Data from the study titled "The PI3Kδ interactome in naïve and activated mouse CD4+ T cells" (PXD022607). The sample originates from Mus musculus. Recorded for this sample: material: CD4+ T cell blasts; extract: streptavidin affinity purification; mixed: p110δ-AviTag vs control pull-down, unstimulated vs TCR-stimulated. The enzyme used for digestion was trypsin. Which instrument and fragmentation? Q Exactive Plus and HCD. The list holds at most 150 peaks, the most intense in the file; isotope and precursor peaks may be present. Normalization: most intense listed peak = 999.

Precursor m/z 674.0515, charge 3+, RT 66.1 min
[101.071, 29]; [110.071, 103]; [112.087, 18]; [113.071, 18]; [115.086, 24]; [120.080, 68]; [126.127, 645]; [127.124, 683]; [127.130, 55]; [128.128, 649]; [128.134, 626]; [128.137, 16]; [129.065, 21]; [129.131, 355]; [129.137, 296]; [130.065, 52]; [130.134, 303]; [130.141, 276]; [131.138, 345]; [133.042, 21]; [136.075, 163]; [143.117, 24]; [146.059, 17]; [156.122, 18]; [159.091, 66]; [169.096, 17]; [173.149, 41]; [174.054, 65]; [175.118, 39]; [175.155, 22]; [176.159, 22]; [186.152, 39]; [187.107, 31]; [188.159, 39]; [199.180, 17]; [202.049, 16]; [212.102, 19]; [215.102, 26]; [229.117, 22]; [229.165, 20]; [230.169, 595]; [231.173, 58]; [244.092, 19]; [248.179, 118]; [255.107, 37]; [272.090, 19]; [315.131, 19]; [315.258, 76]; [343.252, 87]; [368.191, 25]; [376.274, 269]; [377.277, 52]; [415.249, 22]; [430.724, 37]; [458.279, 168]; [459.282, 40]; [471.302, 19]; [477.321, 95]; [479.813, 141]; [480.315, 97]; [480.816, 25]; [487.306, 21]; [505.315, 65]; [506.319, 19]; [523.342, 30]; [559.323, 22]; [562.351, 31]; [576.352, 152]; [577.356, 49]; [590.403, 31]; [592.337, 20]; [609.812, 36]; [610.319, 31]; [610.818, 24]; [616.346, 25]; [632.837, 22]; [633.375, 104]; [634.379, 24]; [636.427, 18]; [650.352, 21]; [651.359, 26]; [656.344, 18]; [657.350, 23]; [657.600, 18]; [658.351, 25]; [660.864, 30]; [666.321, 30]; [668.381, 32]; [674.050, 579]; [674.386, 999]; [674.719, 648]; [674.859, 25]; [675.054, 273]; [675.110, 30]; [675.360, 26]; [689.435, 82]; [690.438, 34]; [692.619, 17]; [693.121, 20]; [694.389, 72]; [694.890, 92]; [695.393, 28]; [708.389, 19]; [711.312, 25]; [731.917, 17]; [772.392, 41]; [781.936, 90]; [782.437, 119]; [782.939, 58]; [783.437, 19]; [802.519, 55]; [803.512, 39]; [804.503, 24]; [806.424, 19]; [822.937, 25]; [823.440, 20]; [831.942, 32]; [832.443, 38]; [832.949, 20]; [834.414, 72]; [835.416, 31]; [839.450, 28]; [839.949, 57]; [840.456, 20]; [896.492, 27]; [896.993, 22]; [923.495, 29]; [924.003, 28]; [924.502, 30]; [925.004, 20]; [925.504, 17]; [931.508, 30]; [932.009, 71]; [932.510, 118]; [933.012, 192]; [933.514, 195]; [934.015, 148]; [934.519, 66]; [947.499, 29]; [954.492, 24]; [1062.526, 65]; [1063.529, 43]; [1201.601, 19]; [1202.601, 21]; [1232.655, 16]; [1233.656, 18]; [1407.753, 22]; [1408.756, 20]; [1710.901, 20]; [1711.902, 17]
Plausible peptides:
* [+229.1629]-IDTGW[+31.9898]LDRLIAEK[+229.1629] (probable, 90%)
Modified residues: a TMT 6/10/11-plex tag on the N-terminus, dioxidation on W5 and a TMT 6/10/11-plex tag on K13
Theoretical neutral mass: 2019.1406 Da
Error: -3.9 ppm
Matched intensity: 75%
Source protein: Acetyl-CoA carboxylase 1 (Acaca, Q5SWU9)
Observed mass: 2019.133 Da
Annotated peaks: 112.087: imm R-NH3; 126.127: tag reporter; 127.124: tag reporter; 127.130: tag reporter; 128.128: tag reporter; 128.134: tag reporter; 128.137: tag reporter; 129.131: tag reporter; 129.137: tag reporter; 130.134: tag reporter; 130.141: tag reporter; 131.138: tag reporter; 159.091: imm W; 230.169: tag ion; 231.173: tag ion isotope; 315.258: a1+; 343.252: b1+; 376.274: y1+; 377.277: y1+ isotope; 458.279: b2+; 459.282: b2+ isotope; 471.302: y6-NH3++; 479.813: y6++; 480.315: y6++ isotope; 480.816: y6++ 2nd isotope; 487.306: y2-H2O+; 505.315: y2+; 506.319: y2+ isotope; 559.323: b3+; 576.352: y3+; 577.356: y3+ isotope; 609.812: b8++; 610.319: b8++ isotope; 610.818: b8++ 2nd isotope; 616.346: b4+; 657.350: b9-H2O++; 668.381: parent-NH3+++; 674.050: parent+++; 674.386: parent+++ isotope; 674.719: parent+++ 2nd isotope; 675.054: parent+++ 3rd isotope; 689.435: y4+; 690.438: y4+ isotope; 694.389: y9-NH3++; 694.890: y9-NH3++ isotope; 695.393: y9-NH3++ 2nd isotope; 781.936: y11++; 782.437: y11++ isotope; 782.939: y11++ 2nd isotope; 783.437: y11++ 3rd isotope; 802.519: y5+; 806.424: a5+; 822.937: b12++; 823.440: b12++ isotope; 834.414: b5+; 835.416: b5+ isotope; 839.450: y12++; 947.499: b6+; 1062.526: b7+; 1063.529: b7+ isotope; 1201.601: b8-NH3+; 1202.601: b8-NH3+ isotope